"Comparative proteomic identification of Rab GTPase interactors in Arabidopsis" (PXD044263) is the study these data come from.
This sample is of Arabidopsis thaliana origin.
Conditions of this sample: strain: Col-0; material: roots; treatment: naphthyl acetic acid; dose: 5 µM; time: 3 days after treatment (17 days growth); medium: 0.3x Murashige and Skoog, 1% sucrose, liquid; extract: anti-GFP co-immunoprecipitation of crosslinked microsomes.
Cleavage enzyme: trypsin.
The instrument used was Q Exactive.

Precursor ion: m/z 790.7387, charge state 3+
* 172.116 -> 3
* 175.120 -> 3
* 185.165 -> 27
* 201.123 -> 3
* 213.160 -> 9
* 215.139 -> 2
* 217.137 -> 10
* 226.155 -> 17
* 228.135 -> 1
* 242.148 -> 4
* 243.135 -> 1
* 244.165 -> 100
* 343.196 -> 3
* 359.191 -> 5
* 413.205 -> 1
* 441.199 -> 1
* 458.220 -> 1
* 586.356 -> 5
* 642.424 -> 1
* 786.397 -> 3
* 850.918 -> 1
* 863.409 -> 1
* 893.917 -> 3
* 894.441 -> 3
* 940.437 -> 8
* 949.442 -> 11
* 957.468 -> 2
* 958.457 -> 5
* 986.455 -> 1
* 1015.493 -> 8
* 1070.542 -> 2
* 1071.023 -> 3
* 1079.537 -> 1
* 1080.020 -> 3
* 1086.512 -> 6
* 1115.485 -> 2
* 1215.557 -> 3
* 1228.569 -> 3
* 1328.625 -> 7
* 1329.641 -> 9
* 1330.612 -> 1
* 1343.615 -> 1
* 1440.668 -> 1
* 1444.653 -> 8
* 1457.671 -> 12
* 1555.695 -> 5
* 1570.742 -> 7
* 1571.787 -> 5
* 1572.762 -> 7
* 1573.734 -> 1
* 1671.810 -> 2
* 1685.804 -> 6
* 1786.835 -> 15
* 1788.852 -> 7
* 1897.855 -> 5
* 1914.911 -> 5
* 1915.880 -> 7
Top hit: VLQTDIELEERVEDDVKDPK
Estimated confidence: moderate
Close rivals: VLQTDLELEERVEDDVKDPK (very low)
Leucine and isoleucine cannot be told apart here.
Matched peaks (best match): 244.165 = y(2), 359.191 = y(3), 586.356 = y(5), 1571.787 = y(13), 786.397 = y(13)²⁺, 850.918 = y(14)²⁺, 1015.493 = y(17)²⁺, 213.160 = b(2), 226.155 = y(2)-H2O, 1071.023 = y(18)-NH3²⁺, 185.165 = a(2), 215.139 = int(IE-CO), 242.148 = int(LQ), 243.135 = int(IE), 343.196 = int(LQT), 458.220 = int(LQTD)